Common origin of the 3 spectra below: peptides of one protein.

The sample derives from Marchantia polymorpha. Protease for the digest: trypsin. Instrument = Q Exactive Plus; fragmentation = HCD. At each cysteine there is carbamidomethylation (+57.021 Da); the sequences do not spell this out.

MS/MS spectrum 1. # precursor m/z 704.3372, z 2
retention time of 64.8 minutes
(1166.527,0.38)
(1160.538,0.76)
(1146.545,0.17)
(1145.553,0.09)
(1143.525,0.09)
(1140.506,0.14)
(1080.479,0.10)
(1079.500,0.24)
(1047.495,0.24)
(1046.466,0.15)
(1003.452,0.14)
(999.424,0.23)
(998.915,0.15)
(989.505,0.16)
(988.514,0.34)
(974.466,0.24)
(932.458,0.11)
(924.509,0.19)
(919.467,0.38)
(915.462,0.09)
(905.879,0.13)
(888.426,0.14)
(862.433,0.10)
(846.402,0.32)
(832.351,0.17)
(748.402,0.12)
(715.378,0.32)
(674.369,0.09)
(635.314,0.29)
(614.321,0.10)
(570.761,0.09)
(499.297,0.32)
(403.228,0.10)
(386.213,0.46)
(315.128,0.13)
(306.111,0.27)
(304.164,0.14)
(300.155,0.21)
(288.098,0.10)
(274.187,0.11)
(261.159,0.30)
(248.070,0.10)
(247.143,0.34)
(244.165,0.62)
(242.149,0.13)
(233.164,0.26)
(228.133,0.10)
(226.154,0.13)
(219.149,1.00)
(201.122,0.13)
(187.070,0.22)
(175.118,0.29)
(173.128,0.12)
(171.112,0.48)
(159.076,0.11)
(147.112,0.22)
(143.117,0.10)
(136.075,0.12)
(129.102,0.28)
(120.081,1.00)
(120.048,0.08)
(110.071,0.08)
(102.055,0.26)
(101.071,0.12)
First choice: GALSCGNITMEVR (confidence 99%)
Peak identities: a2 = 101.071 | imm(E) = 102.055 | y1 = 175.118 | b3 = 242.149 | y2 = 274.187 | y3 = 403.228 | y5 = 635.314 | y6 = 748.402 | y7 = 862.433 | y8 = 919.467 | y9 = 1079.500 | y10 = 1166.527

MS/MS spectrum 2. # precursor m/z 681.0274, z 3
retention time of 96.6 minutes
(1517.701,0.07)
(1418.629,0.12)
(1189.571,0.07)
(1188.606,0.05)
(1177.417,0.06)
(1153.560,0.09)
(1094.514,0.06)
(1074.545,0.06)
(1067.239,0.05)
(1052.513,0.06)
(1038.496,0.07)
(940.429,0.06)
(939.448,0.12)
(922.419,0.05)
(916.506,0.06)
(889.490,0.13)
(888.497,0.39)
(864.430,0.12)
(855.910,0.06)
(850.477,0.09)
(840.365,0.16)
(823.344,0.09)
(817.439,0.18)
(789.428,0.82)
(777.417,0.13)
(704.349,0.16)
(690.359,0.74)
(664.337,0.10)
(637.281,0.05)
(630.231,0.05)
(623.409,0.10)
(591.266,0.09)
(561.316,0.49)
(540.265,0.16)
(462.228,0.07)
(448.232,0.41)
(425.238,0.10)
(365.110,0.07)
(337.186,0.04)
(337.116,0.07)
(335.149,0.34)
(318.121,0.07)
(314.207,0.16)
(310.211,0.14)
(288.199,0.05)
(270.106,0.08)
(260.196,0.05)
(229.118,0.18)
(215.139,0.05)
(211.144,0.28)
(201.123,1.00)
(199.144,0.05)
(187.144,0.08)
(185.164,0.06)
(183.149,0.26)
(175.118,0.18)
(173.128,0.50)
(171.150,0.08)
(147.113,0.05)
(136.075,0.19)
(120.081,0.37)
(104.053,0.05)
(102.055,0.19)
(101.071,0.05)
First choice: SLLPLVDDNGEVVELLCR (confidence 99%)
Peak identities: imm(E) = 102.055 | int(VV-CO) = 171.150 | a2 = 173.128 | y1 = 175.118 | int(LP-CO) = 183.149 | int(VV) = 199.144 | b2 = 201.123 | int(LP) = 211.144 | int(EV) = 229.118 | int(PLV) = 310.211 | b3 = 314.207 | y2-NH3 = 318.121 | y2 = 335.149 | int(PLVD) = 425.238 | y3 = 448.232 | int(PLVDD) = 540.265 | y4 = 561.316 | b6 = 623.409 | y5 = 690.359 | y6 = 789.428 | y15-NH3²⁺ = 855.910 | y15²⁺ = 864.430 | y7 = 888.497 | y9 = 1074.545 | b11 = 1153.560 | y10 = 1188.606 | y13 = 1517.701

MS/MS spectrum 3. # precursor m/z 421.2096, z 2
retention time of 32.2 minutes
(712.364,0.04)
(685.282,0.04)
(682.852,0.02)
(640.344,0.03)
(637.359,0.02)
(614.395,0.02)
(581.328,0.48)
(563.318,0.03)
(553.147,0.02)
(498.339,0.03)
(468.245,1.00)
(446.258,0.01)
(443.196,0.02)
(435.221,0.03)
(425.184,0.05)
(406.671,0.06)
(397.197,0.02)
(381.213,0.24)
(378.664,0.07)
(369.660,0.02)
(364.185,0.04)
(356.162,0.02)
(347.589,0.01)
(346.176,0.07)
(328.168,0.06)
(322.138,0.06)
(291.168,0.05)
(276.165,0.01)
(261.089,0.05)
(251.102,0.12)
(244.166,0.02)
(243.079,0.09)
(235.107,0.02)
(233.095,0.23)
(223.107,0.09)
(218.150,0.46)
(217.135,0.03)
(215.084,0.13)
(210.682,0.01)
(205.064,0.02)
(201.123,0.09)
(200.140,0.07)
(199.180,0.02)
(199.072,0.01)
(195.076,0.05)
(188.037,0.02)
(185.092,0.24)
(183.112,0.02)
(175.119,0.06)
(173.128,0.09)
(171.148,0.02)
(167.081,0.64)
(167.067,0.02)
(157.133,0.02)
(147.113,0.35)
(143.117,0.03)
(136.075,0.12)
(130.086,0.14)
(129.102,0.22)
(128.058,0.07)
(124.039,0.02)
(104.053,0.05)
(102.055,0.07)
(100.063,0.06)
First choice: EMISYAK (confidence 99%)
Peak identities: a1 = 102.055 | imm(M) = 104.053 | y1-H2O = 129.102 | y1-NH3 = 130.086 | imm(Y) = 136.075 | y1 = 147.113 | y2-H2O = 200.140 | y2-NH3 = 201.123 | y2 = 218.150 | int(SY-CO) = 223.107 | a2 = 233.095 | int(YA) = 235.107 | b2-H2O = 243.079 | int(SY) = 251.102 | b2 = 261.089 | y5²⁺ = 291.168 | int(SYA) = 322.138 | a3 = 346.176 | b3-H2O = 356.162 | y3-NH3 = 364.185 | y3 = 381.213 | int(ISYA) = 435.221 | b4-H2O = 443.196 | y4 = 468.245 | y5-H2O = 563.318 | y5 = 581.328 | y6 = 712.364

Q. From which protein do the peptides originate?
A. Inosine-5'-monophosphate dehydrogenase (AXG93_4201s1090, A0A176WAX8).

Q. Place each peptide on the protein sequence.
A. SLLPLVDDNGEVVELLCR (199-216), EMISYAK (280-286), GALSCGNITMEVR (474-486).

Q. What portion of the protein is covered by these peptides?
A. The coverage comes to 38 of 507 residues, or 7%.